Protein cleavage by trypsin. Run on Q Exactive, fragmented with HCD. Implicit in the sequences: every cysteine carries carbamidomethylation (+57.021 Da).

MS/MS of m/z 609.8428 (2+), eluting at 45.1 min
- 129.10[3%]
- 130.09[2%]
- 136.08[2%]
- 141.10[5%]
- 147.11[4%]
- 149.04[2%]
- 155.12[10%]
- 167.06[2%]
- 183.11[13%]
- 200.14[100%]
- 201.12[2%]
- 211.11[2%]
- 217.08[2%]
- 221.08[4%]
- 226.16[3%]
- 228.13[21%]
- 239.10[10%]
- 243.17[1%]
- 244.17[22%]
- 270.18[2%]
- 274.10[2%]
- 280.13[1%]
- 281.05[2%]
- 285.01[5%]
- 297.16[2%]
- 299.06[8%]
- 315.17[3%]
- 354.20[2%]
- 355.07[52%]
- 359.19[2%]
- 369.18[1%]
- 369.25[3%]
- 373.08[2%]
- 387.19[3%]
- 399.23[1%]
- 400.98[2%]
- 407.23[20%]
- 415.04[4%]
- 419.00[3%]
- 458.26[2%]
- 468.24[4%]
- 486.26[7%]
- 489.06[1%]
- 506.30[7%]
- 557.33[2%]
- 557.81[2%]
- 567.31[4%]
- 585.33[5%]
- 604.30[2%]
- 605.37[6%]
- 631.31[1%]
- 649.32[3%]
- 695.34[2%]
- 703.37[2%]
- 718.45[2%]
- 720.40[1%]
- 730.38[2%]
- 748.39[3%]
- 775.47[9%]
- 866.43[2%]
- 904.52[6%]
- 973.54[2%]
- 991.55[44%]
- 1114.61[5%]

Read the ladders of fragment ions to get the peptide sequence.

Taking the precursor at m/z 609.8428 with its charge of 2+, we get a neutral mass of 1217.671 Da.

Reading from the C-terminal end, the y series starts at water plus a proton (19.018):
y1 147.11: +128.09 = K
y2 244.17: +97.06 = P
y3 407.23: +163.06 = Y
y4 506.30: +99.07 = V
y5 605.37: +99.07 = V
y6 718.45: +113.08 = L/I
y7 775.47: +57.02 = G
y8 904.52: +129.05 = E
y9 991.55: +87.03 = S
The whole peptide (MH+) lies 227.13 above the last y ion, matching a gap (could be A + R, or L/I + N, or Q + V, in either order)

The b ions, taken from the N-terminus, build up from a proton (1.007):
b2 228.13: +227.12 = a gap (could be A + R, or L/I + N, or Q + V, in either order)
b3 315.17: +87.04 = S

From these steps alone: [227.12]SEGLVVYPK. L = Leu or Ile.

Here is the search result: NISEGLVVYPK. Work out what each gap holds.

The gap of 227.12 is NI, calculated 227.127.
Whole peptide: calculated 1217.666 Da, measured 1217.671.

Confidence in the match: 0.99
Peak annotations: 147.11 (y1), 244.17 (y2), 407.23 (y3), 506.30 (y4), 605.37 (y5), 718.45 (y6), 775.47 (y7), 904.52 (y8), 991.55 (y9), 228.13 (b2), 315.17 (b3), 129.10 (y1-H2O), 130.09 (y1-NH3), 226.16 (y2-H2O), 973.54 (y9-H2O), 211.11 (b2-NH3), 297.16 (b3-H2O), 200.14 (a2), 183.11 (int(IS-H2O)), 201.12 (int(IS)), 217.08 (int(SE)), 270.18 (int(GLV)), 274.10 (int(SEG)), 369.25 (int(GLVV)), 387.19 (int(ISEG)), 399.23 (int(EGLV)), 136.08 (imm Y)